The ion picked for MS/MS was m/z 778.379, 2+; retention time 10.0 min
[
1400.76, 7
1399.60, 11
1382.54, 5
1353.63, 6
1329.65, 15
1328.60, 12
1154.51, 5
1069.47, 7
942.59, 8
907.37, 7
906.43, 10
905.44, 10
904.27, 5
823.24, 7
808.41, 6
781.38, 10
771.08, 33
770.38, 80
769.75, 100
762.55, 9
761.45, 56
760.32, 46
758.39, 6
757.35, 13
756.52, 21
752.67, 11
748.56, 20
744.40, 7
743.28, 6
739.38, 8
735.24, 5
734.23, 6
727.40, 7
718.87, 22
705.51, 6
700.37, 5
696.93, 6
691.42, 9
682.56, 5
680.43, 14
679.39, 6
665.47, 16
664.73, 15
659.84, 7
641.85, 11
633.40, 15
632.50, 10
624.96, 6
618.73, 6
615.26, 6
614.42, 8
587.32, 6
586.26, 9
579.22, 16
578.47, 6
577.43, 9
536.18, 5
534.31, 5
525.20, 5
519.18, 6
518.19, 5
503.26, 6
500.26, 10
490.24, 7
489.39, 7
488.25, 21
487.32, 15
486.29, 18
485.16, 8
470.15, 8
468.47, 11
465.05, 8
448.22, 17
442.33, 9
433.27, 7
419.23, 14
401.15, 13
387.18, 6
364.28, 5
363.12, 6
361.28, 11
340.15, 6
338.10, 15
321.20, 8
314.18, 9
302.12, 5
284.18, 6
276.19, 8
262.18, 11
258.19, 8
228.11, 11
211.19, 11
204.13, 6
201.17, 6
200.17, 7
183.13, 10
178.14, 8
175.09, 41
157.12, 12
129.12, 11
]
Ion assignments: 769.75 [p-H2O^2], 175.09 [y1], 664.73 [y11^2], 157.12 [y1-H2O], 1328.60 [y11], 228.11 [b2], 641.85 [b11^2], 129.12 [a1], 211.19 [b2-NH3], 1399.60 [y12], 586.26 [a5 or y5-NH3], 691.42 [b12^2 or y12-H2O^2], 614.42 [b5], 942.59 [y8], 1400.76 [y12 13C], 200.17 [a2], 1353.63 [a12], 734.23 [b6-NH3], 1382.54 [y12-NH3], 1154.51 [b10], 700.37 [y12^2]
Best hit: RAPWCHTTNSQVR
Assignment confidence: 99%
Calculated mass: 1554.7474 Da
Bond coverage: 6 of 12
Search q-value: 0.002
Protein: Plasminogen (PLG, P00747)
Neutral mass: 1554.743 Da
Stretches of unproven order: P3-C5, H6-S10

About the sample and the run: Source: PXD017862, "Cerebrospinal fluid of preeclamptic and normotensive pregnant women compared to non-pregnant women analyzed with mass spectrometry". The sample originates from Homo sapiens. The study asks whether pregnancy-related proteins in cerebrospinal fluid are associated with preeclampsia. CSF collected at spinal anesthesia from preeclamptic women, normotensive pregnant women and non-pregnant women was compared by label-free proteomics. Sample details: material: cerebrospinal fluid; clinical group: non-pregnant. Enzyme: trypsin. MS/MS on Orbitrap Fusion Lumos, fragmentation by HCD. Fragment m/z values are accurate only to about 0.5.